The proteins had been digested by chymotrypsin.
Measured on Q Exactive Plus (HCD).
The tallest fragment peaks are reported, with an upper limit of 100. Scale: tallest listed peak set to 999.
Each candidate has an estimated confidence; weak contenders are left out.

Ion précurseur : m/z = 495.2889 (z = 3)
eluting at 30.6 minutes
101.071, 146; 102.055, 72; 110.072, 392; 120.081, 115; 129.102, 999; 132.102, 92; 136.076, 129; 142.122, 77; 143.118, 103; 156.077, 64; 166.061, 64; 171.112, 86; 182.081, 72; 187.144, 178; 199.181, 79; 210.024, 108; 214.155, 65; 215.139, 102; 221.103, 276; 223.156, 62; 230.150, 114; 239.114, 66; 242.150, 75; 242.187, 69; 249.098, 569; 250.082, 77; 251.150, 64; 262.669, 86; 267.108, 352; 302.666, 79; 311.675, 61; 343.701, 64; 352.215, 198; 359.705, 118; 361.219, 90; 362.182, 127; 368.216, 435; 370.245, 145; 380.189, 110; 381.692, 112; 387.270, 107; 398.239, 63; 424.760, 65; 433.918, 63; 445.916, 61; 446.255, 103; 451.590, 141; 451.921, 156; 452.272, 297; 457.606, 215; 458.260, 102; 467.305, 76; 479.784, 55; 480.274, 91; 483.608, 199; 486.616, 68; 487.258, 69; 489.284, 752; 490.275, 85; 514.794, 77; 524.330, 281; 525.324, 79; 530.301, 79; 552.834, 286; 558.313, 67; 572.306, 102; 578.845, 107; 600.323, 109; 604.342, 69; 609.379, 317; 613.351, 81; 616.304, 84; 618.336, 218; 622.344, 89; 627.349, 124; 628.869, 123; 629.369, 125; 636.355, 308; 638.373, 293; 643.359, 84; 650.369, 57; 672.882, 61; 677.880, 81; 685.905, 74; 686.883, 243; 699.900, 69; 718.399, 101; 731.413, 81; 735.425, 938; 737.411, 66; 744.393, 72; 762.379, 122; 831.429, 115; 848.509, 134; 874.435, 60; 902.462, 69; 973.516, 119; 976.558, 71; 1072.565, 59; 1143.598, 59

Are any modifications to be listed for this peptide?
None to report.

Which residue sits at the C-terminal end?
L/I (leucine or isoleucine).

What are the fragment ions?
* 132.10 = y1
* 387.27 = y3
* 524.33 = y4
* 262.67 = y4++
* 638.37 = y5
* 735.43 = y6
* 368.22 = y6++
* 848.51 = y7
* 424.76 = y7++
* 976.56 = y8
* 552.83 = y9++
* 609.38 = y10++
* 452.27 = y11+++
* 267.11 = b2
* 380.19 = b3
* 627.35 = b10++
* 370.25 = y3-NH3
* 718.40 = y6-NH3
* 359.71 = y6-NH3++
* 480.27 = y8-NH3++
* 249.10 = b2-H2O
* 362.18 = b3-H2O
* 490.28 = b4-H2O
* 618.34 = b5-H2O
* 731.41 = b6-H2O
* 102.06 = a1
* 239.11 = a2
* 489.28 = parent-H2O+++
* 214.16 = int. QL-CO
* 223.16 = int. HL-CO
* 242.15 = int. QL
* 242.19 = int. LK
* 251.15 = int. HL
* 101.07 = Q immonium
* 110.07 = H immonium

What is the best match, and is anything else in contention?
EHLKQLPNHRVL
Estimated confidence: 0.99